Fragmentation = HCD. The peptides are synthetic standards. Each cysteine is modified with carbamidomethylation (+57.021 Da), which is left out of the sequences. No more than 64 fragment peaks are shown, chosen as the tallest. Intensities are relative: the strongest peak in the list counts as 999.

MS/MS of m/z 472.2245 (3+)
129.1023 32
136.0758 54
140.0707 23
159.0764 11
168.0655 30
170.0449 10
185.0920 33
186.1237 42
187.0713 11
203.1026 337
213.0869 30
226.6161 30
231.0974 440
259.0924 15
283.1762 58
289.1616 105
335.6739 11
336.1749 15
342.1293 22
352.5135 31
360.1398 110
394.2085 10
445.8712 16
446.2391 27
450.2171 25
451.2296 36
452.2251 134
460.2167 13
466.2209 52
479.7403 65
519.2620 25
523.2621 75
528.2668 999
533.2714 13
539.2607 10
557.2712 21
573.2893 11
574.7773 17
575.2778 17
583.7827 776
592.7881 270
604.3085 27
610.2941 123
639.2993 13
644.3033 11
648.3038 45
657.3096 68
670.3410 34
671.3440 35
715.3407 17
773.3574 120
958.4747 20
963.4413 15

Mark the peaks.
136.0758: Y immonium
159.0764: int(SA)
186.1237: int(GK)
203.1026: a_2
213.0869: b_2-H2O
226.6161: y_4(2+)
231.0974: b_2
259.0924: int(EE)
283.1762: int(PGK)
289.1616: y_3
342.1293: b_3-H2O
352.5135: y_10(3+)
360.1398: b_3
446.2391: int(PGKY)
451.2296: y_8(2+)
452.2251: y_4
466.2209: parent-H2O(3+)
479.7403: y_9(2+)
519.2620: y_10-H2O(2+)
523.2621: y_5
528.2668: y_10(2+)
533.2714: int(PGKYS)
583.7827: y_11-H2O(2+)
592.7881: y_11(2+)
604.3085: int(PGKYSA)
610.2941: y_6
648.3038: y_12-H2O(2+)
657.3096: y_12(2+)
773.3574: y_7
958.4747: y_9
963.4413: b_9

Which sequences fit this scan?
#1 TEEPGKYSAYGGR 0.99